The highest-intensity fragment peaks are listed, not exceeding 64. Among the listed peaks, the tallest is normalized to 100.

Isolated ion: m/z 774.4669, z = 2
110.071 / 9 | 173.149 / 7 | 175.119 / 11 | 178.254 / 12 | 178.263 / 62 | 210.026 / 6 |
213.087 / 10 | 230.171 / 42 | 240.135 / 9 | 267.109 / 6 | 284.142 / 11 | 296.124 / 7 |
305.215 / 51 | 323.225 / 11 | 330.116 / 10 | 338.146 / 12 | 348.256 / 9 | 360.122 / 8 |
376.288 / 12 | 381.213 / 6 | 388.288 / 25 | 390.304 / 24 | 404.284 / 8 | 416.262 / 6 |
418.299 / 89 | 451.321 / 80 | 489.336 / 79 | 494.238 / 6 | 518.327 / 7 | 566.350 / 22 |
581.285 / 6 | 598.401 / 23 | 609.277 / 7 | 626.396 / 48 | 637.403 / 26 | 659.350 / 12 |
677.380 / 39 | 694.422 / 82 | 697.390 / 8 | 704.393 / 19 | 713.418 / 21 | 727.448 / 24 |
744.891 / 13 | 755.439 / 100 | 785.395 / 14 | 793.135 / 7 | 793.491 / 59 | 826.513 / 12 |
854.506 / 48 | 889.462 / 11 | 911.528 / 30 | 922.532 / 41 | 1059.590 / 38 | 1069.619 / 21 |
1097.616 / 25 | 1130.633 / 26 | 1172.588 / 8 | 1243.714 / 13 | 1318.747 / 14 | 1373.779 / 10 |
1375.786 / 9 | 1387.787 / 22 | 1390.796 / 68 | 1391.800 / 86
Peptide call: (+304.21)-LAHEVGWK(+304.21), 0.99
Mass error: +4.9 ppm; Cleavages seen: 7 of 7; Order not shown by the fragments: none
Interpreted peaks:
110.071 / 9 H immonium | 173.149 / 7 none | 175.119 / 11 none | 178.254 / 12 none | 178.263 / 62 none | 210.026 / 6 none |
213.087 / 10 none | 230.171 / 42 none | 240.135 / 9 none | 267.109 / 6 HE internal | 284.142 / 11 none | 296.124 / 7 none |
305.215 / 51 tag ion | 323.225 / 11 none | 330.116 / 10 none | 338.146 / 12 AHE internal | 348.256 / 9 none | 360.122 / 8 none |
376.288 / 12 none | 381.213 / 6 none | 388.288 / 25 none | 390.304 / 24 a1 | 404.284 / 8 none | 416.262 / 6 none |
418.299 / 89 b1 | 451.321 / 80 y1 | 489.336 / 79 b2 | 494.238 / 6 none | 518.327 / 7 none | 566.350 / 22 none |
581.285 / 6 none | 598.401 / 23 a3 | 609.277 / 7 none | 626.396 / 48 b3 | 637.403 / 26 y2 | 659.350 / 12 none |
677.380 / 39 none | 694.422 / 82 y3 | 697.390 / 8 none | 704.393 / 19 none | 713.418 / 21 none | 727.448 / 24 a4 |
744.891 / 13 none | 755.439 / 100 b4 | 785.395 / 14 none | 793.135 / 7 none | 793.491 / 59 y4 | 826.513 / 12 a5 |
854.506 / 48 b5 | 889.462 / 11 none | 911.528 / 30 b6 | 922.532 / 41 y5 | 1059.590 / 38 y6 | 1069.619 / 21 a7 |
1097.616 / 25 b7 | 1130.633 / 26 y7 | 1172.588 / 8 none | 1243.714 / 13 none | 1318.747 / 14 none | 1373.779 / 10 none |
1375.786 / 9 none | 1387.787 / 22 none | 1390.796 / 68 none | 1391.800 / 86 none

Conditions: Sample species: Mus musculus. Conditions of this sample: material: heart. The protein sample was treated with trypsin for digestion. These are HCD spectra acquired on Orbitrap Fusion Lumos.